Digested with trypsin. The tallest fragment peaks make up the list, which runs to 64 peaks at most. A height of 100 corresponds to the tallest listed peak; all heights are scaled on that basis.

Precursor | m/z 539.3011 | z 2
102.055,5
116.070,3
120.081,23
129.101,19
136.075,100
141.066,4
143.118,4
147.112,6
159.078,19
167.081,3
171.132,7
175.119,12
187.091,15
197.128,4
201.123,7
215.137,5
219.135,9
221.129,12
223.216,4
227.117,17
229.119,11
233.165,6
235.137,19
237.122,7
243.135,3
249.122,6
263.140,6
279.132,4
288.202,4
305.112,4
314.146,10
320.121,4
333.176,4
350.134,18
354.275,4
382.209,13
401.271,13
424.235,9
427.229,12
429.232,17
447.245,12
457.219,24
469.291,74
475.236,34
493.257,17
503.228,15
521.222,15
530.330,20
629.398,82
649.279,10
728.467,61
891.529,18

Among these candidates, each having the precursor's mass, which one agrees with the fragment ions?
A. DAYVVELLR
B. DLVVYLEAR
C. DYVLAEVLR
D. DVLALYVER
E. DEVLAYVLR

A - DAYVVELLR. How many b and y ions match? 7 for A, 2 for B, 2 for C, 1 for D and 2 for E.

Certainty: 99%
Peaks accounted for: y1 175.119, y2 288.202, y4 530.330, y5 629.398, y6 728.467, y7 891.529, b3 350.134, a2 159.078, VE-CO internal 201.123, EL-CO internal 215.137, VE internal 229.119, EL internal 243.135, YV internal 263.140, immonium E 102.055, immonium Y 136.075